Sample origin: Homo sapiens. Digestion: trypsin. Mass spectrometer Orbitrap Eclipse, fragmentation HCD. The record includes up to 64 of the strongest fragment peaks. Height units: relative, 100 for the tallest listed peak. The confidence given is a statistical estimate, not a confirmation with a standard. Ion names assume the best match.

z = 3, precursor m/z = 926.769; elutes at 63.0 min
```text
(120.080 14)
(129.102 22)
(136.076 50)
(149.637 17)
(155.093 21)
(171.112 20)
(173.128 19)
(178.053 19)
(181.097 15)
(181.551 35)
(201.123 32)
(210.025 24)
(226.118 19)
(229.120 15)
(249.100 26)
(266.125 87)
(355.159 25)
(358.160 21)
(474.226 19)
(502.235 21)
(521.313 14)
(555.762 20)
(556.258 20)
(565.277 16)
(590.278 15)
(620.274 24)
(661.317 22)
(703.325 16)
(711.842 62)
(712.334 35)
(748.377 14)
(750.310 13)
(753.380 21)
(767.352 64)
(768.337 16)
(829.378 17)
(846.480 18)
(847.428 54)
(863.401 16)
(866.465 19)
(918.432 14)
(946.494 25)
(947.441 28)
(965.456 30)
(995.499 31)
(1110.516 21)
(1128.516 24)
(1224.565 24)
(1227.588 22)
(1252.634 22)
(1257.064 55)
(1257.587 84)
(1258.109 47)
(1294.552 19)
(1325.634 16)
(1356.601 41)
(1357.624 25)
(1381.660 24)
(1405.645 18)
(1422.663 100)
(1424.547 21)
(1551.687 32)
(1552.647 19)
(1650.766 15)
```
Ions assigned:
y4 521.313
y6 753.380
y7 866.465
y8 995.499
y9 1110.516
y9²⁺ 555.762
y10 1224.565
y11 1325.634
y12 1422.663
y12²⁺ 711.842
y13 1551.687
y14 1650.766
y21²⁺ 1257.064
b2 266.125
b5 620.274
b6 767.352
b8 965.456
b9 1128.516
b10 1227.588
b11 1356.601
y1-H2O 129.102
y12-NH3 1405.645
y12-NH3²⁺ 703.325
b2-NH3 249.100
b6-NH3 750.310
b8-H2O 947.441
b8-H2O²⁺ 474.226
VE-CO internal 201.123
QP internal 226.118
VE internal 229.120
PQE internal 355.159
DEI internal 358.160
PTYVE internal 590.278
imm. F 120.080
imm. Y 136.076
Peptide: HQPQEFPTYVEPTNDEICEAFRK, 99%
Modified residues: none
Matched intensity: 60%
Backbone bonds with an ion: 14 of 22